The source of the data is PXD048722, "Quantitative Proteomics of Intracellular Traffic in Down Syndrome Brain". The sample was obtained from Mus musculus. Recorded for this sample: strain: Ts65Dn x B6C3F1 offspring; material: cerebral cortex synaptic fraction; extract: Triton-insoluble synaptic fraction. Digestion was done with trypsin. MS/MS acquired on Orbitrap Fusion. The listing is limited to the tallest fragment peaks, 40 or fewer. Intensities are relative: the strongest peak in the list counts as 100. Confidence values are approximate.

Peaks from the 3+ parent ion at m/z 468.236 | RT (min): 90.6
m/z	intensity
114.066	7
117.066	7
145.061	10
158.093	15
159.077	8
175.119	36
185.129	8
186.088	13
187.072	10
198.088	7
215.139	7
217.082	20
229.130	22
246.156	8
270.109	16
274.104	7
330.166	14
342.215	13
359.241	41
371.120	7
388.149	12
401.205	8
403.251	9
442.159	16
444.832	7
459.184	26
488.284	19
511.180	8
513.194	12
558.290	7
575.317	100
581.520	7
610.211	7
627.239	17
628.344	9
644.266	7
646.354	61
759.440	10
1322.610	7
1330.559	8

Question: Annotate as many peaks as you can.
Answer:
| m/z | ion |
|---|---|
| 117.066 | a2 |
| 145.061 | b2 |
| 158.093 | y1-NH3 |
| 159.077 | AS internal |
| 175.119 | y1 |
| 185.129 | IA internal |
| 186.088 | NA internal |
| 187.072 | GE internal |
| 217.082 | SE internal |
| 229.130 | y2-NH3 |
| 246.156 | y2 |
| 274.104 | b3 |
| 330.166 | SEL internal |
| 342.215 | y3-NH3 |
| 359.241 | y3 |
| 371.120 | b4-NH3 |
| 388.149 | b4 |
| 401.205 | IASE internal |
| 442.159 | b5-NH3 |
| 459.184 | b5 |
| 488.284 | y4 |
| 513.194 | b6-NH3 |
| 558.290 | y5-NH3 |
| 575.317 | y5 |
| 627.239 | b7-NH3 |
| 628.344 | y6-H2O |
| 644.266 | b7 |
| 646.354 | y6 |
| 759.440 | y7 |

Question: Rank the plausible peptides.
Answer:
  SGENAANIASELAR | near certain, 99%

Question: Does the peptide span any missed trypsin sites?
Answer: The peptide contains none.

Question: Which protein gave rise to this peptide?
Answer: Adhesion G protein-coupled receptor L1 (Adgrl1, Q80TR1), residues 541 to 554.

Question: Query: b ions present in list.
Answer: b2, b3, b4, b5 and b7.

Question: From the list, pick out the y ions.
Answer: y1, y2, y3, y4, y5, y6 and y7.